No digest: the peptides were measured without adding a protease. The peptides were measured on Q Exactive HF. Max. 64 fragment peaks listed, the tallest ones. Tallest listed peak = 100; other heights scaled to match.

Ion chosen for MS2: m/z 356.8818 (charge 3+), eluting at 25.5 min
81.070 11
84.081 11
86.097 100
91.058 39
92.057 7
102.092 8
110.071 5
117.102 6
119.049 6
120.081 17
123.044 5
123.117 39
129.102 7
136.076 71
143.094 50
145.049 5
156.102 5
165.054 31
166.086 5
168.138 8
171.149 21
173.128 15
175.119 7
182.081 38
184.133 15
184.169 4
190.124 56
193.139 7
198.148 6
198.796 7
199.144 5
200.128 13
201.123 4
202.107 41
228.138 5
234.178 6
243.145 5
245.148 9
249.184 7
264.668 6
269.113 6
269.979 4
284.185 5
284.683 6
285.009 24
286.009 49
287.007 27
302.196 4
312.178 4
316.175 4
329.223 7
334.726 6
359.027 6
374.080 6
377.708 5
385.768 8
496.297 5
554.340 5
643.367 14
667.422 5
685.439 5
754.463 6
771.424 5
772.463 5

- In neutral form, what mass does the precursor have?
  Applying (m/z − 1.00728) × 3 yields 1067.624 Da.

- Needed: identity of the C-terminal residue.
  Arginine, written R.

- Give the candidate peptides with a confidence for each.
  VVVQFAIHR - 0.99

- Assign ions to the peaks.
  175.119 → y_1
312.178 → y_2
496.297 → y_4
643.367 → y_5
771.424 → y_6
199.144 → b_2
171.149 → a_2
86.097 → L/I immonium
110.071 → H immonium
120.081 → F immonium

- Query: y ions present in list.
  y1, y2, y4, y5 and y6.